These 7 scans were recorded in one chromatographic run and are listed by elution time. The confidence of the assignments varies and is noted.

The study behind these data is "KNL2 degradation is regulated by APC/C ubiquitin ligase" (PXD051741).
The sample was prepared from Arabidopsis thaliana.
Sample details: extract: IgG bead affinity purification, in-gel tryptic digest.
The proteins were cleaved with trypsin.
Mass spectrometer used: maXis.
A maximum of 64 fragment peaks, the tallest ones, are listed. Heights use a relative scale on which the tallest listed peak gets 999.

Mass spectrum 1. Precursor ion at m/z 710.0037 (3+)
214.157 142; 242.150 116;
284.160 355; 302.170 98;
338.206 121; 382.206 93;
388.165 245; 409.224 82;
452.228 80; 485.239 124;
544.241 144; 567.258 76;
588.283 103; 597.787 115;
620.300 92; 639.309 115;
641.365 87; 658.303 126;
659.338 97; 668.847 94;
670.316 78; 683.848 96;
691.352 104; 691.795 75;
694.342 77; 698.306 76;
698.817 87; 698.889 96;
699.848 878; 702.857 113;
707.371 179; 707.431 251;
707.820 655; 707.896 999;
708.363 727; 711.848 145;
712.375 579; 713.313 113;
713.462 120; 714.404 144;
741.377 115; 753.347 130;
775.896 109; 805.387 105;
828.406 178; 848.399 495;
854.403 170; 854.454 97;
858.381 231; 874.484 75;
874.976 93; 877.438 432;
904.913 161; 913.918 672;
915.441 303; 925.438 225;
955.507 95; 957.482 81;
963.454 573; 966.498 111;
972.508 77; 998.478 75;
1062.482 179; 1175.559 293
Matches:
1. TTVMSGSSHTTLATNTESFR (probable, 90%)
Observed mass: 2126.989 Da
Annotation: y17++ 913.918; y18++ 963.454; y16++ 848.399; b3-H2O 284.160; y8 925.438; y7 854.403; y17-H2O++ 904.913; y6 753.347; y5 639.309; b3 302.170; y3 409.224
Apparently also in the isolation window: QILM(+15.99)SSGSTTFTK/2 at m/z 708.86, with b2 242.150; y7 741.377; y8 828.406; y9 915.441; y10 1062.482; y11 1175.559

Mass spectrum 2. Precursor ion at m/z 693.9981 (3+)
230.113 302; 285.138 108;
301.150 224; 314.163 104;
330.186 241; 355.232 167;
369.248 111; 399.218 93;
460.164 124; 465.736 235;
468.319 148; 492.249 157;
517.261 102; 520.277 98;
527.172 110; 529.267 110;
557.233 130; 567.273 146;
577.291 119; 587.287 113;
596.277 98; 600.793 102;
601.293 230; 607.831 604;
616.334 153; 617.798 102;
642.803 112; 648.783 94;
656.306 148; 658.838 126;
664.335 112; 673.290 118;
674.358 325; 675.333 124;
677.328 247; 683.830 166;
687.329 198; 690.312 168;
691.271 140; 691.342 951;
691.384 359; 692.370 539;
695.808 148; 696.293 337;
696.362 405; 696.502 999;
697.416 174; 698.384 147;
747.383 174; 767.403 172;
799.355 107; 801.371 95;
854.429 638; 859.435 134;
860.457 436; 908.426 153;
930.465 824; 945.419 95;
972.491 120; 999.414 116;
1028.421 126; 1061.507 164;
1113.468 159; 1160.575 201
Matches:
1. MLHQSSDAENISSYTLQR (probable, 90%)
Observed mass: 2078.972 Da
Annotation: y7 854.429; y6 767.403; y12-NH3++ 690.312; b10 1113.468; b10++ 557.233; b9 999.414; b7 799.355; b12-NH3++ 648.783

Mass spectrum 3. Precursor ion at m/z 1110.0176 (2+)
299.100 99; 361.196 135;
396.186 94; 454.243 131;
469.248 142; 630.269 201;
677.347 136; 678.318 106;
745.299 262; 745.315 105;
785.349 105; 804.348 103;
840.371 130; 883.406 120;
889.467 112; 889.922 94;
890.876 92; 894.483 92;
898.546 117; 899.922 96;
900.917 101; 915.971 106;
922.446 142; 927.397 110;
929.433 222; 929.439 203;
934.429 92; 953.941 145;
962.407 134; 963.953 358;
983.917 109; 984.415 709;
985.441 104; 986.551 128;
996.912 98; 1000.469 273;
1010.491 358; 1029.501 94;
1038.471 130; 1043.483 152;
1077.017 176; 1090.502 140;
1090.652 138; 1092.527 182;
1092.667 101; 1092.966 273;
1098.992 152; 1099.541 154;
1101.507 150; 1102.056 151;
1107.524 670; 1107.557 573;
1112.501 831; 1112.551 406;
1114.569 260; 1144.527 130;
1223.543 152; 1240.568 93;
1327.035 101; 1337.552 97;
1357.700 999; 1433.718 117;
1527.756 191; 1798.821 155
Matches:
1. GYAPGSAEASALTNPGNYHWR (probable, 90%)
Observed mass: 2218.021 Da
Annotation: y7 929.439; y8 1043.483; prec-NH3++ 1101.507; y2 361.196; b11 962.407; y9 1144.527; b9 804.348; y10-NH3 1240.568; a11 934.429

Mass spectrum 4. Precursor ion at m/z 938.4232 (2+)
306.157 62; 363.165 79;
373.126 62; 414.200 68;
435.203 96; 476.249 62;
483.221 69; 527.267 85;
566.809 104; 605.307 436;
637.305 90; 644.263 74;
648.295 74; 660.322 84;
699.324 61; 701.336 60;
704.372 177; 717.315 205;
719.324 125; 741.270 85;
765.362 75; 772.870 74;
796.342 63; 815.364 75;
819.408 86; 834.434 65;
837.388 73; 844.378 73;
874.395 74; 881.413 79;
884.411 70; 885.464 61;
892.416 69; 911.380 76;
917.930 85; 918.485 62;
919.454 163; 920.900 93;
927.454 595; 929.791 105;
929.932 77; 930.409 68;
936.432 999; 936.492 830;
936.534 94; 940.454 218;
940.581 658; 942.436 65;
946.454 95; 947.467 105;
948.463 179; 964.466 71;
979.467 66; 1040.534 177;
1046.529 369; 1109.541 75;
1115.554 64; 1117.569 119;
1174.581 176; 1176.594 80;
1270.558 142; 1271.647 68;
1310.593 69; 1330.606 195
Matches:
1. GIGDDDEGGLENVGLEMR (uncertain, 45%)
2. GIGDDDEGGIENVGLEMR (uncertain, 45%)
I/L variants: identical fragment masses.
Observed mass: 1874.832 Da
Annotation for the leading candidate: y5 605.307; y6 704.372; y11 1174.581; y10 1117.569; y8 947.467; y3 435.203; b8-H2O 741.270; b10-H2O 911.380; y16-H2O++ 844.378; y2 306.157

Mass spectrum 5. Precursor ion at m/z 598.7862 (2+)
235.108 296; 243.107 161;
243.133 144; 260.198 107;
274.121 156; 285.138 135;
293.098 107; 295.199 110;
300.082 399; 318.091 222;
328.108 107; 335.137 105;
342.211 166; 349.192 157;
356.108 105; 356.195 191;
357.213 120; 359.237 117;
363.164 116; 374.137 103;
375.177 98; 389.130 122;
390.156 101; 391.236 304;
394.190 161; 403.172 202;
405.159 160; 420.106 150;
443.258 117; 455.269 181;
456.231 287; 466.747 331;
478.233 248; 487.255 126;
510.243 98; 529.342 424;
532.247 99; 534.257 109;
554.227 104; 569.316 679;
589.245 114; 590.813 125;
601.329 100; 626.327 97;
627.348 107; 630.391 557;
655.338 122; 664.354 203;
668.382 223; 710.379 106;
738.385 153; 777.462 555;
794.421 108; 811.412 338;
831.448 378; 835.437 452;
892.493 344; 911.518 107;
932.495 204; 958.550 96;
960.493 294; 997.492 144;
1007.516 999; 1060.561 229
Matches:
1. (+42.01)-M(+15.99)DDFTGLLAR (secure, 99%)
Observed mass: 1195.558 Da
Annotation: y9 1007.516; y6 630.391; y7 777.462; y5 529.342; y8 892.493; y3-NH3 342.211; b3 420.106; y3 359.237; b3-CH4SO 356.108

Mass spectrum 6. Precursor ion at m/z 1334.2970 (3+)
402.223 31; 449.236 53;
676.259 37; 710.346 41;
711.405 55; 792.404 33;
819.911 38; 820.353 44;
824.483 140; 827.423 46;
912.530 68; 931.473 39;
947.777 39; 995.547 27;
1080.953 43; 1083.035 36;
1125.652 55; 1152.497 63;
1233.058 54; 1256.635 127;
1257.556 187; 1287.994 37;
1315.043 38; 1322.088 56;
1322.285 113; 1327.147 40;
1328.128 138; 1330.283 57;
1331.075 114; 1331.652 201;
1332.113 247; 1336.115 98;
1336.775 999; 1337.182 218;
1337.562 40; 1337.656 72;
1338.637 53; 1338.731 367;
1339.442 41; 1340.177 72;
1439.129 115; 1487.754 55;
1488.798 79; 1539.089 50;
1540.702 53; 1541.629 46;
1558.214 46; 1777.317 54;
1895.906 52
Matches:
1. ISPVAATAISTIQSM(+15.99)PLSGFGNSNVSSFSSYDDGFSSQK (uncertain, 60%)
Observed mass: 3999.869 Da
Annotation: y24++ 1257.556; b9 824.483; y25++ 1331.075; y22++ 1152.497; b12 1125.652; b8 711.405; y4 449.236; y14 1541.629

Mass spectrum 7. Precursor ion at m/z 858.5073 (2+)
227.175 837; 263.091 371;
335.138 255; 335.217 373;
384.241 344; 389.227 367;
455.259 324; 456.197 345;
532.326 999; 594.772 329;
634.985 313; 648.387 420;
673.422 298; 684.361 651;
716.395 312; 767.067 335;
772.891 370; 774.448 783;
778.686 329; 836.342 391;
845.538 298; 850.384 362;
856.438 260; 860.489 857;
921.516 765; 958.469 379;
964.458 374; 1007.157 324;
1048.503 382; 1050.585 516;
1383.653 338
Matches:
1. LLVDLLQFLEPFLR (probable, 90%)
Observed mass: 1715.000 Da
Annotation: y4 532.326; b2 227.175; y6 774.448; y7 921.516